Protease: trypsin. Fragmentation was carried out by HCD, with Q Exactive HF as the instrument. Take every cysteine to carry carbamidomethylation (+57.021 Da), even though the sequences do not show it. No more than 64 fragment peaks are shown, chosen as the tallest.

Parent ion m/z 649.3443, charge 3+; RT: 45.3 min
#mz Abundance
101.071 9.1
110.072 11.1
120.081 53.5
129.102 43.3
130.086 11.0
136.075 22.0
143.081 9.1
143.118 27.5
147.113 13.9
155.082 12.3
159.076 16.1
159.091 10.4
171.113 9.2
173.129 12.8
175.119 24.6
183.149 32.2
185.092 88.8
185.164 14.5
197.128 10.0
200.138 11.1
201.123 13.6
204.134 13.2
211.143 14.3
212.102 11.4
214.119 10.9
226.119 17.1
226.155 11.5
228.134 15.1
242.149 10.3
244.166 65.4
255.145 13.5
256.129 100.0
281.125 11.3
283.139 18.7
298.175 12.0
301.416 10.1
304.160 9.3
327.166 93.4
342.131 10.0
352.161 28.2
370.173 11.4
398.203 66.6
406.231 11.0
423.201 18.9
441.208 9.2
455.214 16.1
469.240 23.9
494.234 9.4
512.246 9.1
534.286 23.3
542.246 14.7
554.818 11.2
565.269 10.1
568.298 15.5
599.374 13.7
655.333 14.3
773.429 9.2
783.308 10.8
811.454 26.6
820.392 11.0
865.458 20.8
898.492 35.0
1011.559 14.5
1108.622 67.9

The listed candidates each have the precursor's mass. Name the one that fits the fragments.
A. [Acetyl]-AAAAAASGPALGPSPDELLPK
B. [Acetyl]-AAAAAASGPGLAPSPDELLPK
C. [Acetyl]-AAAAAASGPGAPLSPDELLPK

C. Matches (b and y ions) = 11 for A, 11 for B and 13 for C.

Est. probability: 99%
Fragment annotation: 129.102 is y1-H2O | 130.086 is y1-NH3 | 143.081 is internal AA | 147.113 is y1 | 155.082 is internal GP | 159.076 is internal AS | 173.129 is internal LS-CO | 183.149 is internal PL-CO | 185.092 is b2 | 201.123 is internal LS | 211.143 is internal PL | 212.102 is internal GPG | 214.119 is internal AAA | 226.119 is internal PGA | 226.155 is y2-H2O | 228.134 is a3 | 244.166 is y2 | 256.129 is b3 | 283.139 is internal GPGA | 298.175 is internal PLS | 327.166 is b4 | 342.131 is internal PDE | 398.203 is b5 | 406.231 is y7^2+ | 455.214 is internal PDEL | 469.240 is b6 | 554.818 is y10^2+ | 568.298 is internal PDELL | 599.374 is y5 | 811.454 is y7 | 820.392 is b11-H2O | 898.492 is y8 | 1108.622 is y10